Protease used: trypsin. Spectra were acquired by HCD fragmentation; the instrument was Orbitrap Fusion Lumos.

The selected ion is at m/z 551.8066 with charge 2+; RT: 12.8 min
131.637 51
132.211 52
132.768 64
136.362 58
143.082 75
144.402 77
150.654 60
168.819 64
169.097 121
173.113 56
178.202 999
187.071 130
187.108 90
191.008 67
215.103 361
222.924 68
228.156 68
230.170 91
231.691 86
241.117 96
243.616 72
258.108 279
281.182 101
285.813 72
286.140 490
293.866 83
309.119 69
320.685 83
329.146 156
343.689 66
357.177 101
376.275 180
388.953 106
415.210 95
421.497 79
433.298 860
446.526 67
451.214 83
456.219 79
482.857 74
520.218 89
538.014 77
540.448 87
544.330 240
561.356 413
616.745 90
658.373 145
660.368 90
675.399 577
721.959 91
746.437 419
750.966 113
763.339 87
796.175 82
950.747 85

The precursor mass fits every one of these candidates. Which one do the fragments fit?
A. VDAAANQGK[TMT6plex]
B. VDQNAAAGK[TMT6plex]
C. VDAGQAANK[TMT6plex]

A; VDAAANQGK[TMT6plex]. Tally of matched b and y ions: 8 for A, 3 for B and 4 for C.

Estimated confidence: 99%
Fragment ions: 143.08 (internal-AA), 187.07 (internal-DA), 187.11 (a2), 215.10 (b2), 230.17 (whole tag), 258.11 (internal-DAA), 286.14 (b3), 329.15 (internal-DAAA), 357.18 (b4), 376.28 (y1), 433.30 (y2), 544.33 (y3-NH3), 561.36 (y3), 658.37 (y4-NH3), 675.40 (y4), 746.44 (y5)